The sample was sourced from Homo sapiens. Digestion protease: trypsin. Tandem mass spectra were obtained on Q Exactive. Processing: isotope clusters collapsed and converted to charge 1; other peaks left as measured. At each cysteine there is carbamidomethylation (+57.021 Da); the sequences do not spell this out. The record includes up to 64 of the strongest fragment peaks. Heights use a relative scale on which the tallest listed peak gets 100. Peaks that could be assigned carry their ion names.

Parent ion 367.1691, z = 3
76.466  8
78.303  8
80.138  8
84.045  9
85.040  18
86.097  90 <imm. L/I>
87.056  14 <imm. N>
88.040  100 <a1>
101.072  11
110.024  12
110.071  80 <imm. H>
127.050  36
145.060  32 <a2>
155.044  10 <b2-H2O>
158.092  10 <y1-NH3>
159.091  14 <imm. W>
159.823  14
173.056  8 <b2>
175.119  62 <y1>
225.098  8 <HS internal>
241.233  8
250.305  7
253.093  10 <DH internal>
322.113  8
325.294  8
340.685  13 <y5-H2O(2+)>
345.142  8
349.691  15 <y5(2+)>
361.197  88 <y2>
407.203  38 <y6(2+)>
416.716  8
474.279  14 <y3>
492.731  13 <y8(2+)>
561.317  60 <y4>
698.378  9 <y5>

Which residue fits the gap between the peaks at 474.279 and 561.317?
Between the peaks lies a gap of 87.038, matching serine (S), for which the residue mass is 87.032.

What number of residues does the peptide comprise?
A total of 9 residues.

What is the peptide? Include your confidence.
DGNDHSLWR
Estimated confidence: 99%

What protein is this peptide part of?
Complement C2 (C2, P06681), residues 511 to 519.

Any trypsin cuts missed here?
No missed cleavages.